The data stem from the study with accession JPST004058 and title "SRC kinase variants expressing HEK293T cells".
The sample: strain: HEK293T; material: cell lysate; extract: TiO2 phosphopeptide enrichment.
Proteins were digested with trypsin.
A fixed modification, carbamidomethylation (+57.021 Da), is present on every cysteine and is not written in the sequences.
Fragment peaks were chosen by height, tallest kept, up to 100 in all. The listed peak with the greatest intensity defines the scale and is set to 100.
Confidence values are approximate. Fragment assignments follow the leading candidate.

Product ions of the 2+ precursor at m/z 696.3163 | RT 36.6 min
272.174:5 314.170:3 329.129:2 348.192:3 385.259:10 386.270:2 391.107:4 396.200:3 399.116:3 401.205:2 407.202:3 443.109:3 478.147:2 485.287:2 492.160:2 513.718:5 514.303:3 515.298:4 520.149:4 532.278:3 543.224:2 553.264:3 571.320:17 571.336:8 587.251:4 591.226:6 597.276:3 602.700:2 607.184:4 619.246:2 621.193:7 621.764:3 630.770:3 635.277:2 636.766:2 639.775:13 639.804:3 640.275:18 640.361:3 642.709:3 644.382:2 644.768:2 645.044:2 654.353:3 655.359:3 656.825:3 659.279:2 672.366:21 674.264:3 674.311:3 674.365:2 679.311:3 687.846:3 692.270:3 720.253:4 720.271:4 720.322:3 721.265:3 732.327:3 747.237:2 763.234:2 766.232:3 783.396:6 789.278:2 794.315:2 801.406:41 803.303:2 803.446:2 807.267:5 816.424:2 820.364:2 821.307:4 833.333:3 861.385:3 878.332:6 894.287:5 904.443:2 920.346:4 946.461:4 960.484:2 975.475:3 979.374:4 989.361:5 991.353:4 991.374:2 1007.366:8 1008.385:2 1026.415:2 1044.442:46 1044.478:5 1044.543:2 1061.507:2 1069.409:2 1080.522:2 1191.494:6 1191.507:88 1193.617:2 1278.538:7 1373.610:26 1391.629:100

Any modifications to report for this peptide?
Affirmative: phosphorylation on Y4.

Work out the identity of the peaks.
- y2, 272.17
- b3, 348.19
- y3, 385.26
- int FY(+79.97), 391.11
- y7^2+, 401.21
- y8-H2O^2+, 513.72
- y4, 514.30
- int FY(+79.97)E, 520.15
- y5, 571.32
- y9-H2O^2+, 587.25
- b4, 591.23
- int SFY(+79.97)E, 607.18
- int FY(+79.97)ET, 621.19
- y10-H2O^2+, 630.77
- y10^2+, 639.78
- y10^2+ isotope, 640.28
- y6-H2O, 654.35
- y6, 672.37
- a5, 692.27
- b5, 720.27
- y7-H2O, 783.40
- y7, 801.41
- b6-H2O, 803.30
- b6, 821.31
- b7, 878.33
- b8-H2O, 989.36
- b8, 1007.37
- y8-H2O, 1026.42
- y8, 1044.44
- y9, 1191.51
- y10, 1278.54
- parent, 1391.63

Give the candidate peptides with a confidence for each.
LSFY(+79.97)ETGEIPR, probability 99%

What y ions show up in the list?
y2, y3, y4, y5, y6, y7, y8, y9 and y10.

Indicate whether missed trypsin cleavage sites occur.
None.